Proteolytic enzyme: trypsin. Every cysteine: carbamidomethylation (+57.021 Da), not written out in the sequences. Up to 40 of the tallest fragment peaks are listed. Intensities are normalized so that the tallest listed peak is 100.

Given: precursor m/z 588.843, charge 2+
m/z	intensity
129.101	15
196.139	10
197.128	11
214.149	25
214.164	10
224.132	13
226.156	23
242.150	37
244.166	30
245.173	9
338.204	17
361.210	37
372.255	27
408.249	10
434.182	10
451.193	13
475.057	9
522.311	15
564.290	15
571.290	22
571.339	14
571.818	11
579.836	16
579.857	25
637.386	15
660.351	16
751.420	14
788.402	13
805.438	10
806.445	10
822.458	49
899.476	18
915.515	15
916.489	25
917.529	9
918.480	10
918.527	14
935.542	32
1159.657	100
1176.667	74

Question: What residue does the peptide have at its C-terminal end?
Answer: The residue is lysine (K).

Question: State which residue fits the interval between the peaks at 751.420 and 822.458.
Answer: The observed gap, 71.038, agrees with the residue mass of alanine (A), 71.037.

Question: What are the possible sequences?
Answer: QLIANHQKPK (0.99)

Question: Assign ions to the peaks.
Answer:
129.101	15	y1-18
196.139	10	?
197.128	11	?
214.149	25	?
214.164	10	?
224.132	13	?
226.156	23	y2-18
242.150	37	b2
244.166	30	y2
245.173	9	?
338.204	17	b3-17
361.210	37	?
372.255	27	?
408.249	10	?
434.182	10	?
451.193	13	?
475.057	9	?
522.311	15	?
564.290	15	?
571.290	22	?
571.339	14	?
571.818	11	?
579.836	16	p-18^2+
579.857	25	?
637.386	15	?
660.351	16	b6-17
751.420	14	y6
788.402	13	b7-17
805.438	10	b7
806.445	10	b7 isotope
822.458	49	y7
899.476	18	?
915.515	15	b8-18
916.489	25	?
917.529	9	?
918.480	10	?
918.527	14	?
935.542	32	y8
1159.657	100	?
1176.667	74	?

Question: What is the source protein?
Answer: Potassium channel protein (kch, A0A377RLP7, Helicobacter pylori), residues 362 to 371; the same sequence is also encoded elsewhere (other genes: 5).

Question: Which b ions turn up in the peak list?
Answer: b2 and b7.